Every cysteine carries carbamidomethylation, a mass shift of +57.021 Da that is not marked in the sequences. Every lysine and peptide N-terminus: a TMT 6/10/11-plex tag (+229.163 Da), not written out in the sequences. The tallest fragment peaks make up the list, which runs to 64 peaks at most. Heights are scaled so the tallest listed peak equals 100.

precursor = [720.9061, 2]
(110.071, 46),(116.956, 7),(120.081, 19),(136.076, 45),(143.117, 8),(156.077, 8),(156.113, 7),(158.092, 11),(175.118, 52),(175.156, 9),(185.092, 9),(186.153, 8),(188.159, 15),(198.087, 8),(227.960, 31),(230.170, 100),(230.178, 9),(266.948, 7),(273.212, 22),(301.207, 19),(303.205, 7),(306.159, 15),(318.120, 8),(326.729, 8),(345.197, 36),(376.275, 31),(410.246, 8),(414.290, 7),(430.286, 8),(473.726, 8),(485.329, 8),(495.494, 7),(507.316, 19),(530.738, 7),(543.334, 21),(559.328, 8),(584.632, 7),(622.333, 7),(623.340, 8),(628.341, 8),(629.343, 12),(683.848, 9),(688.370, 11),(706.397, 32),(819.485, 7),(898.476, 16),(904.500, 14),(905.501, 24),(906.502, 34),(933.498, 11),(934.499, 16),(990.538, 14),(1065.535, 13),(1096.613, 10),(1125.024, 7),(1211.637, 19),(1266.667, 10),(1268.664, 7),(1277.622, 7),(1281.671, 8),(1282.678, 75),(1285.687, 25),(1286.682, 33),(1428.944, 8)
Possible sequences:
- AIEYLNGYLR	0.99
Molecular formula: C64[13C]4H106N15[15N]O18
Backbone bonds with an ion: 7 of 9
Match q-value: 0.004
Taxon: Drosophila melanogaster
Precursor neutral mass: 1439.798 Da
Stretches of unproven order: N6-G7, Y8-L9
Fragment assignments:
136.076	immonium Y
158.092	y1-NH3
175.118	y1
230.170	whole tag
273.212	a1
301.207	b1
414.290	b2
543.334	b3
622.333	y5
706.397	b4
819.485	b5
898.476	y7
990.538	b7

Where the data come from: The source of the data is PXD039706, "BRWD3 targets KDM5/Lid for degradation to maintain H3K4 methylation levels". This one is from Drosophila melanogaster. Experimental condition: material: embryos; time: 18-24 h after egg laying; extract: anti-HA immunoprecipitation; mixed conditions: BRWD3-HA IP and Oregon-R control IP, 3 replicates each. Peptides were produced with trypsin as the protease. Peptides were fragmented with HCD and the spectra were recorded on Orbitrap Fusion.